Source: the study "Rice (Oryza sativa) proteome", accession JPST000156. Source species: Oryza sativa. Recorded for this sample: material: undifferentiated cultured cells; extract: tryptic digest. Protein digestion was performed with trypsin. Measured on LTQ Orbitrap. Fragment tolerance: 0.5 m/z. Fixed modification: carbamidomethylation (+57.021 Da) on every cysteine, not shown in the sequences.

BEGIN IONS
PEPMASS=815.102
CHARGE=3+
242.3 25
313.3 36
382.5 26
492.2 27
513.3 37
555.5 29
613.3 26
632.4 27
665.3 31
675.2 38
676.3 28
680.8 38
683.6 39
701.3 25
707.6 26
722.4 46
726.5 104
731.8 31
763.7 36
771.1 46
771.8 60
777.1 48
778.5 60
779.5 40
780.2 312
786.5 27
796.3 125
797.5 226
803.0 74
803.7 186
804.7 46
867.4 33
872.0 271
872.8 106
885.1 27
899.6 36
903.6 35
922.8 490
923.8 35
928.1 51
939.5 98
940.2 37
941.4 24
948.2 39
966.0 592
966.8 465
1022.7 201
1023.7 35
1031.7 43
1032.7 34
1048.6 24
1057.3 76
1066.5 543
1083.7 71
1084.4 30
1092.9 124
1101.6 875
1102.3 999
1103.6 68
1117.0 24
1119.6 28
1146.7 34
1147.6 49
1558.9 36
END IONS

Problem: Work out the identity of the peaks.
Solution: 675.2 -> y5+, 903.6 -> y7+ +VE, 1031.7 -> y8+ +K, 1146.7 -> y9+ +D, 680.8 -> y11++ +TL, 1558.9 -> y13+ +PT, 780.2 -> y13++, 872.0 -> y15++ +LA, 922.8 -> y16++ +T, 966.0 -> y17++ +S, 1022.7 -> y18++ +L, 1066.5 -> y19++ +S, 1101.6 -> y20++ +A, 242.3 -> b2+ +LQ, 313.3 -> b3+ +A, 513.3 -> b5+ +SL, 701.3 -> b7+ +ST, 1083.7 -> b11+, 885.1 -> b17++, 796.3 -> b8-H2O+, 797.5 -> b8-NH3+, 1092.9 -> y20-H2O++ or y20-NH3++, 1032.7 -> y8+ 13C

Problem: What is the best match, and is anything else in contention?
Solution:
#1 LQASLSTLAPTTLDKVEEELER - almost certain, 99%

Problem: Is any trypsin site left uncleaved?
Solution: 1, after K15.

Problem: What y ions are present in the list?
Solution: y5, y7, y8, y9, y11, y13, y15, y16, y17, y18, y19 and y20.